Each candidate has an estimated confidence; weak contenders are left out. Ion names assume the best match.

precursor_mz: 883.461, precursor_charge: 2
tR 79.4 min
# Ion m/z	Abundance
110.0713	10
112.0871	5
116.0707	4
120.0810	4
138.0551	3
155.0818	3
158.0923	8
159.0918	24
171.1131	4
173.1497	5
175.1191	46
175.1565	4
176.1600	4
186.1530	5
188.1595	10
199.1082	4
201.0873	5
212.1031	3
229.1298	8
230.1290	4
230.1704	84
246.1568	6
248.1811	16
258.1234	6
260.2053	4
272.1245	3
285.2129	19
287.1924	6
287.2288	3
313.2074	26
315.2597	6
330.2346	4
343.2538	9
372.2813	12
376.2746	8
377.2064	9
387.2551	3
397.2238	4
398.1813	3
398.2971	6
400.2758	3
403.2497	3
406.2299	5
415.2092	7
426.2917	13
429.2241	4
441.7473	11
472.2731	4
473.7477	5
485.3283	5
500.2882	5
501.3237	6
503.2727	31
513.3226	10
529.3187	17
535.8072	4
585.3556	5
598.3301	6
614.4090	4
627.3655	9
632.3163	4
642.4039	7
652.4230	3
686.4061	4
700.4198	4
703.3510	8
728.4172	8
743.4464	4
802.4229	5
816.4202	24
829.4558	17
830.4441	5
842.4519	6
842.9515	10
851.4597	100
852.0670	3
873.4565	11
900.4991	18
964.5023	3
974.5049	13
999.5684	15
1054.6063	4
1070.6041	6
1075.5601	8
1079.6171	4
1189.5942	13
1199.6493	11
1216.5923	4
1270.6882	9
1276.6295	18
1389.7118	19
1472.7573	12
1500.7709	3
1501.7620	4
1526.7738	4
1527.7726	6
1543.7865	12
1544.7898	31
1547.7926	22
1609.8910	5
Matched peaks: 851.4597 (parent-CH4SO^2), 230.1704 (intact tag), 175.1191 (y1), 503.2727 (y4), 159.0918 (immonium W), 1389.7118 (y13), 1276.6295 (y12), 900.4991 (b7-CH4SO), 999.5684 (b8-CH4SO), 1189.5942 (y11), 974.5049 (y9), 426.2917 (b2-CH4SO), 1199.6493 (b10-CH4SO), 873.4565 (y8), 513.3226 (b3-CH4SO), 627.3655 (b4-CH4SO), 1270.6882 (b11-CH4SO), 377.2064 (b1), 229.1298 (y2-NH3), 703.3510 (y6), 158.0923 (y1-NH3), 728.4172 (b5-CH4SO), 1075.5601 (y10), 415.2092 (y3-NH3), 1070.6041 (b9-CH4SO), 246.1568 (y2), 802.4229 (y7), 112.0871 (immonium R-NH3), 632.3163 (y5), 272.1245 (int(AEA)), 964.5023 (b7)
Candidates: {"(tmt)-M(ox)LSNTTAVAEAWAR": "high, 99%"}
Species: Homo sapiens

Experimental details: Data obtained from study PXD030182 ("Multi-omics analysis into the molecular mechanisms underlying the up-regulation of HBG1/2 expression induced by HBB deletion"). Organism: Homo sapiens. The sample: strain: HUDEP2; material: cells; mixed conditions: wild type and HBB knockout. Enzyme used for proteolysis: trypsin. Instrument: LTQ Orbitrap; fragmentation: HCD.